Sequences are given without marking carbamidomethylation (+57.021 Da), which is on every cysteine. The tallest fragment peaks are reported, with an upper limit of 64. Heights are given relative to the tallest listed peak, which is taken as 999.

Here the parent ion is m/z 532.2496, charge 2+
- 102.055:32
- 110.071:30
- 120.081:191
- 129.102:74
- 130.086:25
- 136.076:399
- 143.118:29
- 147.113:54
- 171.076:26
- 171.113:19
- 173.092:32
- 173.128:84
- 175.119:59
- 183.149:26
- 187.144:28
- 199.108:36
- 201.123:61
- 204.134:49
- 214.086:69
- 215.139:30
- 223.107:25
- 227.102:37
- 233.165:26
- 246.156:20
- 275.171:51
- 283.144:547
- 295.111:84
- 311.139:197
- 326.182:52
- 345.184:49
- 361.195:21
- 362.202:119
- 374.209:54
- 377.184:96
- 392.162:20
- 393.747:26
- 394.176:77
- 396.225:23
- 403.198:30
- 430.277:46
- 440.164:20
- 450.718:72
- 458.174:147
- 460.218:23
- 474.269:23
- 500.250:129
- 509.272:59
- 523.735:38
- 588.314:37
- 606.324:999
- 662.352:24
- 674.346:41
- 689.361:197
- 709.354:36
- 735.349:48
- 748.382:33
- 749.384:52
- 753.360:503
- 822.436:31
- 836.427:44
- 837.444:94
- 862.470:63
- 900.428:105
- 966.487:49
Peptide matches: {"YFM[Oxidation]PFSAGK": "99%"}
Matched intensity: 78% | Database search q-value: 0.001
Identified fragments: 147.113 (y1+); 204.134 (y2+); 275.171 (y3+); 362.202 (y4+); 509.272 (y5+); 606.324 (y6+); 753.360 (y7+); 377.184 (y7++); 900.428 (y8+); 450.718 (y8++); 311.139 (b2+); 458.174 (b3+); 129.102 (y1-H2O+); 130.086 (y1-NH3+); 173.092 (y4-NH3++); 588.314 (y6-H2O+); 689.361 (y7-CH4SO+); 735.349 (y7-H2O+); 345.184 (y7-CH4SO++); 836.427 (y8-CH4SO+); 394.176 (b3-CH4SO+); 440.164 (b3-H2O+); 283.144 (a2+); 500.250 (p-CH4SO++); 523.735 (p-NH3++); 295.111 (int(FM[Oxidation])); 392.162 (int(FM[Oxidation]P)); 403.198 (int(PFSA)); 460.218 (int(PFSAG)); 120.081 (imm. F); 136.076 (imm. Y)

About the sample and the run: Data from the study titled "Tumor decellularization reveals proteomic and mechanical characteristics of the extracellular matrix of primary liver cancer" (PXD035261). The sample was prepared from Homo sapiens. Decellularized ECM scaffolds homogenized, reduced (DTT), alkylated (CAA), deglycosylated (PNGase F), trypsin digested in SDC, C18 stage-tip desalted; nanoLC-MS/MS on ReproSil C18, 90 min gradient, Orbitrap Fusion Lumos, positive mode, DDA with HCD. Enzyme: trypsin. The measurements used Orbitrap Fusion Lumos as the mass spectrometer and HCD for fragmentation.